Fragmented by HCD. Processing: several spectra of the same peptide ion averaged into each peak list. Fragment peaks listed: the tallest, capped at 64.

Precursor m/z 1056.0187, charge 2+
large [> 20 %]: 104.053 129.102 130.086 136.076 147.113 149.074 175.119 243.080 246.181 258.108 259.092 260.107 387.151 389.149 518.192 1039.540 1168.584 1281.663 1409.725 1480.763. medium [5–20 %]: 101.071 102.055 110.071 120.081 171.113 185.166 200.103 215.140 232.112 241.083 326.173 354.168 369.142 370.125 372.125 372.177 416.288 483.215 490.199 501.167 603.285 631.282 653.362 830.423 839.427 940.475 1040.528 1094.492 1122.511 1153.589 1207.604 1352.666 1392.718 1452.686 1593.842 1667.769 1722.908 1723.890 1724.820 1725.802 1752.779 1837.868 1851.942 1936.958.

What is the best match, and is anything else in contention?
MQEEIAQLEVTGESGAGLVK + a sodium ion in place of a proton (+21.982 Da) (site open)
Chance of being right: 99%

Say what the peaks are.
101.071 -> immonium Q, 102.055 -> immonium E, 104.053 -> immonium M, 129.102 -> y1-H2O, 130.086 -> y1-NH3, 147.113 -> y1, 171.113 -> int. GL, 200.103 -> int. AQ, 232.112 -> a2, 241.083 -> int. EE-H2O, 243.080 -> b2-NH3, 246.181 -> y2, 258.108 -> int. QE, 259.092 -> int. EE, 260.107 -> b2, 354.168 -> int. EEI-H2O, 369.142 -> int. QEE-H2O, 372.125 -> b3-NH3, 372.177 -> int. EEI, 387.151 -> int. QEE, 389.149 -> b3, 416.288 -> y4, 490.199 -> a4, 501.167 -> b4-NH3, 518.192 -> b4, 603.285 -> a5, 631.282 -> b5, 839.427 -> y9, 940.475 -> y10, 1039.540 -> y11, 1040.528 -> y11 M+1, 1168.584 -> y12, 1281.663 -> y13, 1409.725 -> y14, 1480.763 -> y15, 1593.842 -> y16, 1752.779 -> b17, 1851.942 -> y18

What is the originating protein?
Nucleoid-associated protein YbaB (ybaB, P0A8B5), residues 24 to 43.